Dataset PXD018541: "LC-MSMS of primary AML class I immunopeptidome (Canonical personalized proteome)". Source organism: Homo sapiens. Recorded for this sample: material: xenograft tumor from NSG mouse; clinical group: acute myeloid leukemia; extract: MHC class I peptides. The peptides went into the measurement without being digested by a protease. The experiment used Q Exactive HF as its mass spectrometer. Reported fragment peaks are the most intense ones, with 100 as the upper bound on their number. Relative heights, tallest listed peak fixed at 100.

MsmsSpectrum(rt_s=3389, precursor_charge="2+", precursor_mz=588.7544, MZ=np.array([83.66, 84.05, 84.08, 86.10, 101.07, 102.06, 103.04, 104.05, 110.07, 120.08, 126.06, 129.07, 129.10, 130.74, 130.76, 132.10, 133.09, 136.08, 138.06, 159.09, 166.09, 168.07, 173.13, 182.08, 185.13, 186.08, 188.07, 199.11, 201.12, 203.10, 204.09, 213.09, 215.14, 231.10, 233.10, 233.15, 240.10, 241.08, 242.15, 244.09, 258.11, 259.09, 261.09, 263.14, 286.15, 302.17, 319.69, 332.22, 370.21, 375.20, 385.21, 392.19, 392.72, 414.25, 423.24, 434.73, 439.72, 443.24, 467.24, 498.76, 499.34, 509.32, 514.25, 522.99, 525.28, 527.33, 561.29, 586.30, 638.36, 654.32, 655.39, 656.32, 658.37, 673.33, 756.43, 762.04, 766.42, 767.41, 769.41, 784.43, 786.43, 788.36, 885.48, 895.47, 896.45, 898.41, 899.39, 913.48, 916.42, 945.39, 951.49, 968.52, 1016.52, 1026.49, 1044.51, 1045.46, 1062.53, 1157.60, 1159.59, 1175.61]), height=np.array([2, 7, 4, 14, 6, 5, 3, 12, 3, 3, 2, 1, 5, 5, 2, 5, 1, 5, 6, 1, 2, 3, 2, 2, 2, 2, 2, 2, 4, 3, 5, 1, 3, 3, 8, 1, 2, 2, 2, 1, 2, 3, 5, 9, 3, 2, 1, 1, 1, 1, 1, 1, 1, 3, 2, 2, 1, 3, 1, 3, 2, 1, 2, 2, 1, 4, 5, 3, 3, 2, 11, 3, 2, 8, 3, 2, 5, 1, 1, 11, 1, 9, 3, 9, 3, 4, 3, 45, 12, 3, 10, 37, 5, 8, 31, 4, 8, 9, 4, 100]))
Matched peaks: 166.09 is y1 +F; 423.24 is y3 +TR; 586.30 is y4 +Y; 673.33 is y5 +S; 788.36 is y6 +D; 916.42 is y7 +Q; 1045.46 is y8 +E; 261.09 is b2 +ME; 898.41 is y7-H2O; 899.39 is y7-NH3; 233.10 is a2; 84.05 is imm(E-H2O); 101.07 is imm(Q); 102.06 is imm(E); 104.05 is imm(M); 120.08 is imm(F); 136.08 is imm(Y)
Possible sequences:
1) MEQDSYTRF | 90%
Elemental formula: C50H73N13O18S
Monoisotopic mass: 1175.4917 Da
Mass error: +2.1 ppm
Backbone bonds with an ion: 7 of 8
Organism: Homo sapiens
Observed mass: 1175.494 Da
Another precursor seems to contribute: REKLQEEML [z=2] - 132.10 is y1; 263.14 is y2; 286.15 is b2; 392.19 is y3; 414.25 is b3; 527.33 is b4; 655.39 is b5; 784.43 is b6; 913.48 is b7; 1044.51 is b8